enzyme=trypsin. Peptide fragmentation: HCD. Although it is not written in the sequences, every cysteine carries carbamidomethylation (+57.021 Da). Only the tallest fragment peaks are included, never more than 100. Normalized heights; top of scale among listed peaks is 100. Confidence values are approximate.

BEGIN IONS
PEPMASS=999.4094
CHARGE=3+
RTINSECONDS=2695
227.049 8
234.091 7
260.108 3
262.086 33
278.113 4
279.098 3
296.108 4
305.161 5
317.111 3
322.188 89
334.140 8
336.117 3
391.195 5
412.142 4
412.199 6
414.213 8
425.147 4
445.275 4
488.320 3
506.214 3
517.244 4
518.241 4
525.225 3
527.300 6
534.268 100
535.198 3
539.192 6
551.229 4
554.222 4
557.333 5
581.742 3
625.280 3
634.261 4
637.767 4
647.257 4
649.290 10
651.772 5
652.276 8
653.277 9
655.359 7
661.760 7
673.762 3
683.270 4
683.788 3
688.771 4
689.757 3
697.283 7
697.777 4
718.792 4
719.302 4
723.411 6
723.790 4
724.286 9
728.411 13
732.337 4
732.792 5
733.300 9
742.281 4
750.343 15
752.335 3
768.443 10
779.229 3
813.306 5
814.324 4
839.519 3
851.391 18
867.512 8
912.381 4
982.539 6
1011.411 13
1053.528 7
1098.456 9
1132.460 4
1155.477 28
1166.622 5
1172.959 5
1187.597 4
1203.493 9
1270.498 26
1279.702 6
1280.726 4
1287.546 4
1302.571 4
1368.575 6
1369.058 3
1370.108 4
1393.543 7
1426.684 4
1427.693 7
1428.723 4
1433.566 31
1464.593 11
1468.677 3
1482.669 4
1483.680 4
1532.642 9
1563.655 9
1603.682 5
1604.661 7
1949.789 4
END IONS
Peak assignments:
322.188 y2+
534.268 y4+
649.290 y5+
750.343 y6+
851.391 y7+
1011.411 y8+
506.214 y8++
1098.456 y9+
1155.477 y10+
1270.498 y11+
1433.566 y12+
1532.642 y13+
1603.682 y14+
262.086 b2+
425.147 b3+
539.192 b4+
652.276 b5+
581.742 b9++
661.760 b10++
1393.543 b11+
697.283 b11++
1464.593 b12+
732.792 b12++
1563.655 b13+
305.161 y2-NH3+
517.244 y4-NH3+
732.337 y6-H2O+
634.261 b5-H2O+
688.771 b11-NH3++
723.790 b12-H2O++
724.286 b12-NH3++
912.381 b15-H2O++
234.091 a2+
260.108 internal CV
278.113 internal YN
279.098 internal YD
336.117 internal YDG
391.195 internal YNL
412.142 internal HNC
551.229 internal CYNL
733.300 b12++ iso1
Peptide call: TCYNLCVHNCAAVYDGSCTTDPDFR (prob. 0.99)
Modified residues: only the fixed ones; Monoisotopic mass: 2995.1993 Da; Precursor error: +2.3 ppm; Backbone bonds with an ion: 18 of 24; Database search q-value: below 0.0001; Measured neutral mass: 2995.206 Da; Stretches of unproven order: T1-C2, C6-N9, P22-D23, F24-R25